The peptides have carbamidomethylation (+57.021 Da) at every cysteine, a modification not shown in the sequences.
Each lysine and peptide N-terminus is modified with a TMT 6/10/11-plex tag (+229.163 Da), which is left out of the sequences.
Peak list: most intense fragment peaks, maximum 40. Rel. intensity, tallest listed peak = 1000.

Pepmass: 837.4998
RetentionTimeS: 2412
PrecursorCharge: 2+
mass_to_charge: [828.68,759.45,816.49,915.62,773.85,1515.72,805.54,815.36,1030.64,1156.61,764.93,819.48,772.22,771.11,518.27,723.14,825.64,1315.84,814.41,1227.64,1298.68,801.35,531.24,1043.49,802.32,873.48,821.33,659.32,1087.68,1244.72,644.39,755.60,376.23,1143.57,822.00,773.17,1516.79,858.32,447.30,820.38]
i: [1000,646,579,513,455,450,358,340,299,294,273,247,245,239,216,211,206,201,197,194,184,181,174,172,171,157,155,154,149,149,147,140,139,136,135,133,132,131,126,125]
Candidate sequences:
  EATIDVNALAAK (0.99)
Modifications: only the fixed ones | Formula: C68[13C]8H130N16[15N]2O23 | Share of listed intensity explained: 52% | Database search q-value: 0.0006 | Taxon: Escherichia coli
Ion assignments: {"828.68": "parent-H2O^2+", "759.45": "b5", "816.49": "y6", "915.62": "y7", "1030.64": "y8", "1156.61": "b9", "518.27": "y3", "1315.84": "y11", "1227.64": "b10", "1298.68": "b11", "531.24": "b3", "1043.49": "b8", "1244.72": "y10", "644.39": "b4", "376.23": "y1", "1143.57": "y9", "858.32": "b6", "447.30": "y2"}

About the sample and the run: Sample origin: Escherichia coli. Sample details: strain: DH5-alpha; material: cell lysate digest; medium: LB broth. Proteins were cut into peptides with trypsin. Fragment spectra were generated by CID and measured on Orbitrap Fusion. The fragment scans are low resolution (about ±0.5 m/z).